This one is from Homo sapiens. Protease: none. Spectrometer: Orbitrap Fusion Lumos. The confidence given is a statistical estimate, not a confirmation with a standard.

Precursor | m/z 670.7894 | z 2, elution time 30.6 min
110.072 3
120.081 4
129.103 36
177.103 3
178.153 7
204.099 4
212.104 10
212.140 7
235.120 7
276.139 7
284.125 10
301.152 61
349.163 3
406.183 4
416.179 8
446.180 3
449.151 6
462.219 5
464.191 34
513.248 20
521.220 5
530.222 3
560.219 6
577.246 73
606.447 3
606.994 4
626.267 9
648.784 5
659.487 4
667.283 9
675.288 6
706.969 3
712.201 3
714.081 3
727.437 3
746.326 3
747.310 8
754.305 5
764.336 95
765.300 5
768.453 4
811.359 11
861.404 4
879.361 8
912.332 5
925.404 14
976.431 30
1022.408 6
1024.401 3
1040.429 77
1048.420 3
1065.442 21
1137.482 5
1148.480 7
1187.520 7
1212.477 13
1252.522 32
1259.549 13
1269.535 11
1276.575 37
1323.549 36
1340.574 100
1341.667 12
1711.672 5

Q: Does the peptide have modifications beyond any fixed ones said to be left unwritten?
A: Yes, it is modified: oxidation on M2.

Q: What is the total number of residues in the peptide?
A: 11 residues in total.

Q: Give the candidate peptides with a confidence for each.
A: KM[+15.9949]WDPHNDPNA (0.99)

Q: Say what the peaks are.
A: {"y2": 204.10, "y3": 301.15, "y4": 416.18, "y5": 530.22, "y6": 667.28, "y7": 764.34, "y8": 879.36, "y9": 1065.44, "y10": 1212.48, "b2": 276.14, "b3": 462.22, "b4": 577.25, "b6": 811.36, "b6++": 406.18, "b7": 925.40, "b8": 1040.43, "b9": 1137.48, "b10++": 626.27, "y3-NH3": 284.13, "y7-H2O": 746.33, "y7-NH3": 747.31, "y9-NH3": 1048.42, "y10-CH4SO": 1148.48, "b2-CH4SO": 212.14, "b4-CH4SO": 513.25, "b4-NH3": 560.22, "b7-CH4SO": 861.40, "b8-CH4SO": 976.43, "b10-CH4SO": 1187.52, "prec": 1340.57, "int(PN)": 212.10, "int(PH)": 235.12, "int(PHN)": 349.16, "int(M[+15.9949]WD)": 449.15, "int(DPHN)": 464.19, "int(PHNDPN)": 675.29, "immonium H": 110.07}

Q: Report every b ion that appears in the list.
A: b2, b3, b4, b6, b7, b8, b9 and b10.